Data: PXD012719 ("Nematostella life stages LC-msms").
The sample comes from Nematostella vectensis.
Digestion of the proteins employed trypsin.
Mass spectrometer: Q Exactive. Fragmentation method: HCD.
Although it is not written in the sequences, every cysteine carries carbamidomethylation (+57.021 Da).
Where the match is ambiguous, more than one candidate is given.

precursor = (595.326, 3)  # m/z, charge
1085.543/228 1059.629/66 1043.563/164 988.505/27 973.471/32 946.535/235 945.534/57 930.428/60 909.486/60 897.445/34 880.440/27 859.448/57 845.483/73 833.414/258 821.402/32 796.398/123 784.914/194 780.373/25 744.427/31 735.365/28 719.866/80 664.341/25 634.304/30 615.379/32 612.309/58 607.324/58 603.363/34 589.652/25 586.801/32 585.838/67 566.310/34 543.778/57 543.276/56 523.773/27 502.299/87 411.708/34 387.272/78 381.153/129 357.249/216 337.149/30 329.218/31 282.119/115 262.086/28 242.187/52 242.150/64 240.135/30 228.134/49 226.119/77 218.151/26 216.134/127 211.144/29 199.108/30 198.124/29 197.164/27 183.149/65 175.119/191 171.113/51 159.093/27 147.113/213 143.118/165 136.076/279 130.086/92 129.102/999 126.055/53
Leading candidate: SKLQNKPEDEIDVLR (90%)
Calculated mass: 1782.9476 Da
Matched intensity: 25%
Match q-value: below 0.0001
Fragment matches:
y1	175.119
y3	387.272
y4	502.299
y5	615.379
y6	744.427
y7	859.448
y8	988.505
y9	1085.543
y9(2+)	543.276
y10(2+)	607.324
y11(2+)	664.341
y13(2+)	784.914
y14(3+)	566.310
b2	216.134
b3	329.218
y12-NH3(2+)	719.866
b2-H2O	198.124
b2-NH3	199.108
p-NH3(3+)	589.652
y9(2+) isotope	543.778